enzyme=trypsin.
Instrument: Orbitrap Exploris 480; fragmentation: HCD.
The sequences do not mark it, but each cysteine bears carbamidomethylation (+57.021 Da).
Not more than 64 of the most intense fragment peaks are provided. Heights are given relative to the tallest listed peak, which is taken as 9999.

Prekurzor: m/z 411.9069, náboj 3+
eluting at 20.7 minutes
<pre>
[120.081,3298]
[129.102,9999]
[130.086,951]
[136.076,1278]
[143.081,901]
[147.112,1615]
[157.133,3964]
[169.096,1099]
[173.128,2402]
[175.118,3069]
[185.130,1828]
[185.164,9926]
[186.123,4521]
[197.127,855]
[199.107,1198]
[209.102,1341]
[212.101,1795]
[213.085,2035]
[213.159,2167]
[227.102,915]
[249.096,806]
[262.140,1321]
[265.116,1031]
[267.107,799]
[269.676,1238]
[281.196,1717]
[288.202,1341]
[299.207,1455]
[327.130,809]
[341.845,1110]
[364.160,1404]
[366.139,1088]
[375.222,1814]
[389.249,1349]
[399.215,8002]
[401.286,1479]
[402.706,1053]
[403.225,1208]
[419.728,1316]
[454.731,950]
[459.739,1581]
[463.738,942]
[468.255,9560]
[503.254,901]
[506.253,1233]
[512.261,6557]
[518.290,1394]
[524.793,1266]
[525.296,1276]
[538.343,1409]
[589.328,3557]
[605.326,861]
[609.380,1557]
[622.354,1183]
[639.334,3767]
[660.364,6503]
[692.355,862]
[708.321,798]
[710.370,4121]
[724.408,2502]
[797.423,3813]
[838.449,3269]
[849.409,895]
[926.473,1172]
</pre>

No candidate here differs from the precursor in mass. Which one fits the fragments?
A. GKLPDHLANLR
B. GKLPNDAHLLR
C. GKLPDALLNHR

B; GKLPNDAHLLR. Tally of matched b and y ions: 8 for A, 13 for B and 7 for C.

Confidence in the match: secure, 99%
Assignments: 468.255 -> y_8++; 186.123 -> b_2; 838.449 -> y_7; 175.118 -> y_1; 724.408 -> y_6; 281.196 -> b_3-H2O; 459.739 -> y_8-NH3++; 609.380 -> y_5; 401.286 -> y_3; 299.207 -> b_3; 538.343 -> y_4; 288.202 -> y_2; 419.728 -> y_7++; 525.296 -> y_9++ isotope; 524.793 -> y_9++; 269.676 -> y_4++; 169.096 -> b_2-NH3; 327.130 -> internal PND